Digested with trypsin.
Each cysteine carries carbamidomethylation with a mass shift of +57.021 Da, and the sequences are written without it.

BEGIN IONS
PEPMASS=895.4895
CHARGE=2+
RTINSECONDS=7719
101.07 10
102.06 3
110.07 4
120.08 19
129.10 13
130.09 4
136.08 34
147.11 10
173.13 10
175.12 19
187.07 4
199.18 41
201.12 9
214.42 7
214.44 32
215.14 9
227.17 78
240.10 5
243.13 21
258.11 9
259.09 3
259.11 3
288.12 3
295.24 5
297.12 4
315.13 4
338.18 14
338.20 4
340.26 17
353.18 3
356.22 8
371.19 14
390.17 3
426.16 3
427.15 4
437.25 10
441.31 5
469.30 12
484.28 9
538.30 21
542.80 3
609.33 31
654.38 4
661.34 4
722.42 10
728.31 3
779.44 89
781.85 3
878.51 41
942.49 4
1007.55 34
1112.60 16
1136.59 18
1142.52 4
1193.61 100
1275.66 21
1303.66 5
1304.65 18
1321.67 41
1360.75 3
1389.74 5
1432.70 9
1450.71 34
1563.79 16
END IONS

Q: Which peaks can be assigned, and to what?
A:
mz,ion
175.12,y(1)
338.18,y(2)
437.25,y(3)
538.30,y(4)
609.33,y(5)
722.42,y(6)
779.44,y(7)
878.51,y(8)
1007.55,y(9)
1136.59,y(10)
1193.61,y(11)
1321.67,y(12)
661.34,y(12)++
1450.71,y(13)
1563.79,y(14)
227.17,b(2)
340.26,b(3)
469.30,b(4)
654.38,b(6)
1303.66,y(12)-H2O
1304.65,y(12)-NH3
1432.70,y(13)-H2O
199.18,a(2)
441.31,a(4)
173.13,internal TV-CO
187.07,internal GE
201.12,internal TV
215.14,internal IE-CO
240.10,internal EQ-H2O
243.13,internal IE
258.11,internal EQ
259.09,internal EE
297.12,internal EQG-H2O
315.13,internal EQG
338.20,internal LIE-H2O
353.18,internal IEQ-H2O
356.22,internal LIE
371.19,internal IEQ
484.28,internal LIEQ
101.07,Q immonium
102.06,E immonium
136.08,Y immonium

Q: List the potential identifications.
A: ILIEQGEEVGLATVYR (0.99)

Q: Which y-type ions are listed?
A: y1, y2, y3, y4, y5, y6, y7, y8, y9, y10, y11, y12, y13 and y14.